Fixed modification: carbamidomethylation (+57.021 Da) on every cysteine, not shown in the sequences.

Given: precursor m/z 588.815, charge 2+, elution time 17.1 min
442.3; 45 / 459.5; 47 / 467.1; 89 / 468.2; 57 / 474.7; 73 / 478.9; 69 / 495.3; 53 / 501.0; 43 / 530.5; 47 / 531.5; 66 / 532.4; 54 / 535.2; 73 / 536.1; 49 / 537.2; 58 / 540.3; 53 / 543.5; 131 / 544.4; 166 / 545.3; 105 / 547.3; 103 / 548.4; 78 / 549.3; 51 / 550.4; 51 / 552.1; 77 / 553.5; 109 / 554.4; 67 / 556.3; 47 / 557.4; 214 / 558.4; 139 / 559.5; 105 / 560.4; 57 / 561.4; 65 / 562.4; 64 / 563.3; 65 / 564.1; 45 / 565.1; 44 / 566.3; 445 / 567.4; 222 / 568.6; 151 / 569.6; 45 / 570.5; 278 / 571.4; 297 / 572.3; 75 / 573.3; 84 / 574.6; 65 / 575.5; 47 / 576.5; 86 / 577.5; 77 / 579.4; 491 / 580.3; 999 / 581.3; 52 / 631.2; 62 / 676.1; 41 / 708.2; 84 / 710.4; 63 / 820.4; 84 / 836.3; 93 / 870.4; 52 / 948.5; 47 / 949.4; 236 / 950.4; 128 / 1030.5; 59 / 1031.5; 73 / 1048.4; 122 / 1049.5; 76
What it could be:
1. KVLQQLCCK - 99%
Modifications: only the fixed ones
Calculated monoisotopic mass: 1175.6155 Da
Cleavages seen: 7 of 8
Measured neutral mass: 1175.615 Da
Stretches of unproven order: Q5-L6
Explained peaks: 949.4 = y7, 950.4 = y7 isotope, 1048.4 = y8, 836.3 = y6, 467.1 = y3, 708.2 = y5, 1049.5 = y8 isotope, 1031.5 = y8-NH3, 710.4 = b6, 1030.5 = b8, 870.4 = b7

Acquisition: The sample is from Mus musculus. The sample: material: pulmonary artery smooth muscle cells; genotype: BMPR2 mutant, PERK conditional knockout; treatment: hypoxia. Proteolysis: trypsin. Mass spectrometer: Orbitrap Fusion ETD. MS2 resolution: low (0.5 m/z tolerance).